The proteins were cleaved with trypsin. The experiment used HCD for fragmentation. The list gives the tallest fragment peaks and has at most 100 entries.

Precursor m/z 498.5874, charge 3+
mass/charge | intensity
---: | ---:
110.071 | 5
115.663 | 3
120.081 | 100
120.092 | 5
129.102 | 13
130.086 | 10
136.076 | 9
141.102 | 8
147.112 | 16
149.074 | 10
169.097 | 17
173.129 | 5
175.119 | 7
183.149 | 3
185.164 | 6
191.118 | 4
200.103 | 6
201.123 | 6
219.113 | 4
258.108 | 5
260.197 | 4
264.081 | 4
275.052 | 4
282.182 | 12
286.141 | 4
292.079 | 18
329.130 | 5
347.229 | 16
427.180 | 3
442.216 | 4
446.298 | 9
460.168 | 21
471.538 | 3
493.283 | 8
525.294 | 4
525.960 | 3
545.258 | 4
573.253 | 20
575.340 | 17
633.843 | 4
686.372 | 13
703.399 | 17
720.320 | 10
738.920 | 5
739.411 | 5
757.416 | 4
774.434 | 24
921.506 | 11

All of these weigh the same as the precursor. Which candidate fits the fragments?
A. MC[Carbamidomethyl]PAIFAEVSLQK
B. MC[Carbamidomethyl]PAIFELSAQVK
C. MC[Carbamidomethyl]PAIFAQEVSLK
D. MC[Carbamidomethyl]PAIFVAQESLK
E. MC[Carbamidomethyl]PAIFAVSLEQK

Answer: C
Looking at matched b and y ions, we get 8 for A, 7 for B, 12 for C, 9 for D and 8 for E.

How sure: 0.99
Peak assignments: 120.081 imm. F | 129.102 y1-H2O | 130.086 y1-NH3 | 141.102 PA-CO internal | 147.112 y1 | 169.097 PA internal | 173.129 SL-CO internal | 191.118 FA-CO internal | 200.103 AQ internal | 201.123 SL internal | 219.113 FA internal | 258.108 QE internal | 260.197 y2 | 264.081 a2 | 282.182 PAI internal | 292.079 b2 | 329.130 C[Carbamidomethyl]PA internal | 347.229 y3 | 446.298 y4 | 460.168 b4 | 545.258 a5 | 573.253 b5 | 575.340 y5 | 686.372 y6-NH3 | 703.399 y6 | 720.320 b6 | 757.416 y7-NH3 | 774.434 y7 | 921.506 y8